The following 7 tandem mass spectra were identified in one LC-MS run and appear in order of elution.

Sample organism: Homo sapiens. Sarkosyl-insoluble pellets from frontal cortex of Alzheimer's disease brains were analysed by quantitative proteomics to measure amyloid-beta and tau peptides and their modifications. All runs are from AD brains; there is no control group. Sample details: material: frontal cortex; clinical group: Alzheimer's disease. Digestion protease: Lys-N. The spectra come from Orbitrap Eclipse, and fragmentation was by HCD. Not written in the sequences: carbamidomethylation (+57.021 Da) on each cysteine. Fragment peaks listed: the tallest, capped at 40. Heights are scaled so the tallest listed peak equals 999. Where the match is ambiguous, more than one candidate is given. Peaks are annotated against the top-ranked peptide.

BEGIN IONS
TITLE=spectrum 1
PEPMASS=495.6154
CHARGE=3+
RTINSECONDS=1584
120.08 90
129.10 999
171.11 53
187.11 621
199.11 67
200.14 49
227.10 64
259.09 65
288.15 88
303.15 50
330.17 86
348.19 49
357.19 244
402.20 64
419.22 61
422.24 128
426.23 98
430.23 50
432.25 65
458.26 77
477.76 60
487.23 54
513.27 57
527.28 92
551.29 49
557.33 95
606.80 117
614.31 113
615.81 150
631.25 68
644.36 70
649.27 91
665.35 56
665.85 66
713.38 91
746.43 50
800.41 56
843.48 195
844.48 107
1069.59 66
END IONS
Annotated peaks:
- y2, 187.11
- y3, 288.15
- y7, 713.38
- y7++, 357.19
- y8, 800.41
- b4, 458.26
- b5, 557.33
- b10, 1069.59
- y7-H2O++, 348.19
- internal TLD, 330.17
- internal PEAK, 426.23
- internal DVKS, 430.23
- internal PEAKT, 527.28
Plausible peptides:
  KTLDVKSPEAKTPA [99%]
Share of listed intensity explained: 36%; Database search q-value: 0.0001
Apparently also in the isolation window: KSADCSVEEEPWKREK [z=4] - b4 402.20, y3 432.25, y5 746.43, y6 843.48

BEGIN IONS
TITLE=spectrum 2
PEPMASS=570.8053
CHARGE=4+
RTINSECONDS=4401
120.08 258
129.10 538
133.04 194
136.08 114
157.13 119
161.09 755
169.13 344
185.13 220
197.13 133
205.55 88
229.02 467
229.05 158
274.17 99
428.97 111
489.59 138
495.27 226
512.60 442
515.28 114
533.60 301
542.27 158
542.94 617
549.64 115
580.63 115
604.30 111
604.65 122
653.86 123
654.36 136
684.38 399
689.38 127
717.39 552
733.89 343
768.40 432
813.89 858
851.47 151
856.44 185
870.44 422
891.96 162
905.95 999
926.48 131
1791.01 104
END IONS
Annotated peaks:
- y2, 161.09
- y3, 274.17
- b4, 542.27
- b8, 926.48
- b12++, 653.86
- b13++, 733.89
- b13+++, 489.59
- b14++, 813.89
- b14+++, 542.94
- b15++, 870.44
- b15+++, 580.63
- b16++, 905.95
- b16+++, 604.30
- internal IA-CO, 157.13
- internal PV-CO, 169.13
- internal IA, 185.13
- internal PV, 197.13
- F immonium, 120.08
- C(cam) immonium, 133.04
- b12++ isotope, 654.36
Plausible peptides:
  KEFHQAGKPIGLCCIAPVLAA [90%]
Share of listed intensity explained: 56%; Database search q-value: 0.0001

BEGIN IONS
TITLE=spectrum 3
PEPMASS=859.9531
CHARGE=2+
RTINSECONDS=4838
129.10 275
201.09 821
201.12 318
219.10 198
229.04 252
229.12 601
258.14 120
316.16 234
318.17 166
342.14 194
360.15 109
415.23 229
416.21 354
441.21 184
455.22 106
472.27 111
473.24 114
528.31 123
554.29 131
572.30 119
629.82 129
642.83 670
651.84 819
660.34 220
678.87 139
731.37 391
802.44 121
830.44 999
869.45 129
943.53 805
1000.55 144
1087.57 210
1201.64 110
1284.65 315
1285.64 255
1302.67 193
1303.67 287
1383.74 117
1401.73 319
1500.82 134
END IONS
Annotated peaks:
- y2, 219.10
- y3, 318.17
- b2, 258.14
- b4, 416.21
- b6, 660.34
- b7, 731.37
- b8, 830.44
- b9, 943.53
- b9++, 472.27
- b10, 1000.55
- b12, 1201.64
- b13, 1302.67
- b13++, 651.84
- b14, 1401.73
- b15, 1500.82
- y2-H2O, 201.09
- b13-H2O, 1284.65
- b13-NH3, 1285.64
- b13-H2O++, 642.83
- b14-H2O, 1383.74
- internal TV, 201.12
- internal VE, 229.12
- internal APF, 316.16
- internal GSNT, 360.15
- internal PFAV, 415.23
- b13 isotope, 1303.67
Plausible peptides:
  KESAPFAVIGSNTVVEA [99%]
Share of listed intensity explained: 80%; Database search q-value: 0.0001

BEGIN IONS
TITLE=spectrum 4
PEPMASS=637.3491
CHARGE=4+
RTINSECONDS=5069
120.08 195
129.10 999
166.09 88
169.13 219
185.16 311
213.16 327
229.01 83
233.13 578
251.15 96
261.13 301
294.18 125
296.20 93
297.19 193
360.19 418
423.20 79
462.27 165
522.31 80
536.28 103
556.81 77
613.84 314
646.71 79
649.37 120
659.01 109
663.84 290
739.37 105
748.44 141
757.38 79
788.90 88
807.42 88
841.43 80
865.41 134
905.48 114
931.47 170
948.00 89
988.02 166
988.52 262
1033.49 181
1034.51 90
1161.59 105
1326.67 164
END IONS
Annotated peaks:
- y1, 166.09
- y2, 294.18
- y4, 462.27
- y11, 1326.67
- y11++, 663.84
- y13++, 788.90
- y16++, 931.47
- y17++, 988.02
- y17+++, 659.01
- b2, 261.13
- b3, 360.19
- b3-CH4SO, 296.20
- a2, 233.13
- internal PAK, 297.19
- internal GDLH, 423.20
- F immonium, 120.08
- y17++ isotope, 988.52
Plausible peptides:
  M[+15.9949]LVLVLGDLHIPHRCNSLPAKF [90%]
Share of listed intensity explained: 46%; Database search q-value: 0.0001

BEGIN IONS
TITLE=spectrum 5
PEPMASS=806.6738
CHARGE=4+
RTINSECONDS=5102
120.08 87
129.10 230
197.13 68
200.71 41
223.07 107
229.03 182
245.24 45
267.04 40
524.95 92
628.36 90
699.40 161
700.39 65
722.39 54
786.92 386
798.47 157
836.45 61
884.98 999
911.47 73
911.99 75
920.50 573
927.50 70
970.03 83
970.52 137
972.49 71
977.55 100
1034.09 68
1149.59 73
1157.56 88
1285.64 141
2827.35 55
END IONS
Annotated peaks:
- y10, 1149.59
- y14++, 786.92
- y14+++, 524.95
- y15++, 836.45
- y16++, 884.98
- y17++, 920.50
- y18++, 970.03
- b6, 628.36
- b7, 699.40
- b8, 798.47
- b9, 927.50
- b11, 1157.56
- b12, 1285.64
- y17-NH3++, 911.99
- internal PV, 197.13
Plausible peptides:
  KLSDALAVEDDQVAPVPLNVVETSSSVRER [90%]
Share of listed intensity explained: 70%; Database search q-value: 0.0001

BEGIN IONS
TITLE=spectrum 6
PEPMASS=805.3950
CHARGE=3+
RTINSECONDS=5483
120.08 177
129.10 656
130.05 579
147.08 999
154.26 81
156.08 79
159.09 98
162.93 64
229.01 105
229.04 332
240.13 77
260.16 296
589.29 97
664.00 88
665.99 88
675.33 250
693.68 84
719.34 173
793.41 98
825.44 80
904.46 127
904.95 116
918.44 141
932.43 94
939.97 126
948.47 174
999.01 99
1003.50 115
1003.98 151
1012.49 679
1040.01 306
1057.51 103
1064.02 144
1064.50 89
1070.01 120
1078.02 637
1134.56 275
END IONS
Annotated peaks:
- y1, 147.08
- y2, 260.16
- b5, 589.29
- b8, 918.44
- b15++, 904.46
- b17++, 1012.49
- b18++, 1078.02
- b19++, 1134.56
- y1-NH3, 130.05
- b2-H2O, 240.13
- b17-H2O++, 1003.50
- b17-NH3++, 1003.98
- F immonium, 120.08
Plausible peptides:
  KETTEESIKETERFVSEMLQ [90%]
Share of listed intensity explained: 54%; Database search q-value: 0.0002

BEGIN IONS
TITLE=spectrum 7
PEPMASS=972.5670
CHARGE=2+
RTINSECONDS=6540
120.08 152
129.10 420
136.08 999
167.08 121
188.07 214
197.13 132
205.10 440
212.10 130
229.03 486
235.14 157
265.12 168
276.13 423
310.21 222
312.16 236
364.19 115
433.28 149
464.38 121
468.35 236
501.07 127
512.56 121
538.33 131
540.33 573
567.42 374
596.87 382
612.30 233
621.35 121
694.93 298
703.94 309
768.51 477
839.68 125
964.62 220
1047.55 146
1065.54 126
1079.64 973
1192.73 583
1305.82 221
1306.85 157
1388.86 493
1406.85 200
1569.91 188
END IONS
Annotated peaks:
- y1, 205.10
- y2, 276.13
- b4, 468.35
- b5, 567.42
- b7, 768.51
- b8++, 433.28
- b9, 964.62
- b10, 1079.64
- b10++, 540.33
- b11, 1192.73
- b11++, 596.87
- b12, 1305.82
- b13, 1406.85
- b13++, 703.94
- b14, 1569.91
- b13-H2O, 1388.86
- b13-H2O++, 694.93
- internal PV, 197.13
- internal NP, 212.10
- internal TY, 265.12
- internal PVD, 312.16
- internal TYV, 364.19
- internal PVDIL, 538.33
- Y immonium, 136.08
Plausible peptides:
  KLLIVSNPVDILTYVAW [98%]
Share of listed intensity explained: 73%